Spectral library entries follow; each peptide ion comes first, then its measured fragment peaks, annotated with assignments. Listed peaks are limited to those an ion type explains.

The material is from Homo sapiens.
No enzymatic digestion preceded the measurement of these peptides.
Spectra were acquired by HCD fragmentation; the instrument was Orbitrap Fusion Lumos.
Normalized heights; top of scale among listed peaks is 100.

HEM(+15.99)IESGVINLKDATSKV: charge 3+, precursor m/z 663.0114
899.393 (100%) <b8>
800.325 (60%) <b7>
975.548 (32%) <y9>
748.421 (30%) <y7>
229.155 (29%) <y2-NH3>
1012.478 (28%) <b9>
641.678 (25%) <p-CH4SO^3>
267.109 (24%) <b2>
620.325 (23%) <y6>
657.337 (22%) <p-NH3^3>
1126.521 (22%) <b10>
110.071 (20%) <H immonium>
216.134 (19%) <internal-SK>
835.395 (19%) <b8-CH4SO>
871.401 (16%) <a8>
656.272 (16%) <b5>
1088.633 (16%) <y10>
1239.605 (15%) <b11>
861.500 (14%) <y8>
246.181 (14%) <y2>
741.868 (13%) <b13^2>
228.134 (12%) <internal-IN>
544.819 (12%) <y10^2>
527.229 (11%) <b4>
505.298 (11%) <y5>
391.660 (11%) <b7-H2O^2>
782.313 (11%) <b7-H2O>
958.527 (10%) <y9-NH3>
657.007 (9%) <p-H2O^3>
488.277 (9%) <y9^2>
ID confidence: near certain, 99%

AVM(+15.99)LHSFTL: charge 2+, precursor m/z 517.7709
143.118 (100%) <a2>
864.428 (56%) <y7>
233.149 (50%) <y2>
132.102 (49%) <y1>
171.113 (38%) <b2>
903.438 (25%) <b8>
885.430 (25%) <b8-H2O>
802.392 (25%) <b7>
784.381 (23%) <b7-H2O>
568.290 (22%) <b5>
655.323 (21%) <b6>
604.308 (19%) <y5>
318.147 (18%) <b3>
800.429 (17%) <y7-CH4SO>
120.081 (17%) <F immonium>
717.393 (17%) <y6>
398.185 (15%) <internal-M(+15.99)LH>
215.139 (13%) <y2-H2O>
846.420 (13%) <y7-H2O>
540.296 (12%) <a5>
774.397 (11%) <a7>
586.300 (10%) <y5-H2O>
251.150 (9%) <internal-LH>
637.311 (9%) <b6-H2O>
ID confidence: near certain, 99%